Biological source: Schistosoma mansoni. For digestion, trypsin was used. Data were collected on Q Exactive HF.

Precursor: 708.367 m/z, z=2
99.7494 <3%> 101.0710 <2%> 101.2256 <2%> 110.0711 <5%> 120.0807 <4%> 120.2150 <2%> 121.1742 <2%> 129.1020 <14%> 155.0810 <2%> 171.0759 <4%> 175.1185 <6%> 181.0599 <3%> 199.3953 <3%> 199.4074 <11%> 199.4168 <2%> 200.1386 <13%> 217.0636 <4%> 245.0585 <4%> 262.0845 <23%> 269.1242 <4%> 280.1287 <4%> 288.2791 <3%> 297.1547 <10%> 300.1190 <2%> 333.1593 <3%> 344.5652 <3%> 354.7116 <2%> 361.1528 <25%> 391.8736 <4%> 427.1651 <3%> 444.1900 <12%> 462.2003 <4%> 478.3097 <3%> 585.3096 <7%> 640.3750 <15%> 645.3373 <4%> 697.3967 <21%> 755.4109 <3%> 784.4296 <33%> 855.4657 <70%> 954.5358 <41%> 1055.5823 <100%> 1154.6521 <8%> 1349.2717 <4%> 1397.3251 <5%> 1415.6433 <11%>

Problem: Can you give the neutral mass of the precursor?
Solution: 1414.719 Da [(m/z − 1.00728) × 2].

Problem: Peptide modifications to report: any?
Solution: Yes - oxidation on M1.

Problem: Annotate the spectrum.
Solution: 175.1185 (y1 +R), 640.3750 (y6), 697.3967 (y7 +G), 784.4296 (y8 +S), 855.4657 (y9 +A), 954.5358 (y10 +V), 1055.5823 (y11 +T), 1154.6521 (y12 +V), 262.0845 (b2 +M(ox)N), 361.1528 (b3 +V), 462.2003 (b4 +T), 245.0585 (b2-NH3), 297.1547 (b3-CH4SO), 444.1900 (b4-H2O), 333.1593 (a3), 155.0810 (int GP)

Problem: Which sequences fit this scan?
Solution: M(ox)NVTVASGPGPTIR
Confidence: 99%

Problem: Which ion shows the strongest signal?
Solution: The peak at m/z 1055.5823 is assigned to y11, which represents the last 11 residues (TVASGPGPTIR), charge 1+.

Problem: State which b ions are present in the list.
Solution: b2, b3 and b4.

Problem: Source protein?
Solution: PDZ domain-containing protein (A0A3Q0KKX8), residues 418 to 431.

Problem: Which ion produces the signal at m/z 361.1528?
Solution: Ion: b3. m/z: 361.1528. Corresponds to the first 3 residues (MNV), charge 1+.